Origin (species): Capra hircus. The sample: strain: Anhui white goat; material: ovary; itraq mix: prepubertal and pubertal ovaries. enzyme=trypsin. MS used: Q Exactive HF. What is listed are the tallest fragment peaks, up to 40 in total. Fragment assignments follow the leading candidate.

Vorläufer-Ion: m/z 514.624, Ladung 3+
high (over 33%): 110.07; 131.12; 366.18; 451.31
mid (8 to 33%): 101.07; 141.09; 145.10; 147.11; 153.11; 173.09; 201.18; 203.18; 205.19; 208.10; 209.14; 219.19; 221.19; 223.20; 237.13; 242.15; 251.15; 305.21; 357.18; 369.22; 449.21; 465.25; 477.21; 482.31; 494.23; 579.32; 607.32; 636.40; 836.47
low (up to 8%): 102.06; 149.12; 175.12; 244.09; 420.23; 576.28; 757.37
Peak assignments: y1 +K[+304.2054] 451.31; y3 +GQ 636.40; y5 +AE 836.47; b2 +LQ 242.15; b3 +D 357.18; b5 +LH 607.32; a5 579.32; int. DLH 366.18; int. DLHV 465.25; int. QDLH 494.23; imm. Q 101.07; imm. E 102.06; imm. H 110.07
Best candidate: LQDLHVAEGQK[+304.2054] (99%)
Mods: an iTRAQ 8-plex tag on K11
Chemical formula: C60[13C]7H112N19[15N]O21
Bonds covered: 6 of 10
Residues the ladder does not order: L1-Q2, L4-H5, A7-E8, G9-Q10